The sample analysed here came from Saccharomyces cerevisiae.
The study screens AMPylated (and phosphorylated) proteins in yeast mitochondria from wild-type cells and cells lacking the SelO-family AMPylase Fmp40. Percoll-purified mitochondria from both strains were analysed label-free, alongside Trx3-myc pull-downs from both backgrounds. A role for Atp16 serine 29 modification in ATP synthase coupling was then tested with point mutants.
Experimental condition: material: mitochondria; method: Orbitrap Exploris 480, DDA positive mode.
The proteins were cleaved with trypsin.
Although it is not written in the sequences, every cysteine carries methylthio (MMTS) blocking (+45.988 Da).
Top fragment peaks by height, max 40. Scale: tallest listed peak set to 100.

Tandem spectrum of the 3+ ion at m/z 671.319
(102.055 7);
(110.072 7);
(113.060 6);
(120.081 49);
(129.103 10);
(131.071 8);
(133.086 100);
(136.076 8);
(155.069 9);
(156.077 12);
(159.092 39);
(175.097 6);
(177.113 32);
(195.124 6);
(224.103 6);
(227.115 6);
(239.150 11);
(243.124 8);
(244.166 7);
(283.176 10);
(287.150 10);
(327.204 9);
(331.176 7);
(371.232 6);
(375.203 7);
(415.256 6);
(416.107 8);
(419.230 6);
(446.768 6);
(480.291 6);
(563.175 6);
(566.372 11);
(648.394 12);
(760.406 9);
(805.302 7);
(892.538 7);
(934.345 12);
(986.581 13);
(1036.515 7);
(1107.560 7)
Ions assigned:
* 156.077 = y1 +H
* 227.115 = y2 +A
* 892.538 = y9
* 446.768 = y9^2
* 416.107 = b3 +CHE
* 563.175 = b4 +F
* 805.302 = b6 +LE
* 934.345 = b7 +E
* 371.232 = int GTVL
* 102.055 = E immonium
* 110.072 = H immonium
* 120.081 = F immonium
* 159.092 = W immonium
Peptide matches:
1. CHEFLEEWPGTVLVVAH (90%)
Modified residues: only the fixed ones | Calculated monoisotopic mass: 2010.9332 Da | Matched intensity: 34% | Protein match: Uncharacterized ABC transporter ATP-binding protein YDR061W (YDR061W, Q12298) | Specificity: one end was not made by the enzyme | Residues the ladder does not order: C1-E3, L5-E6, P9-V15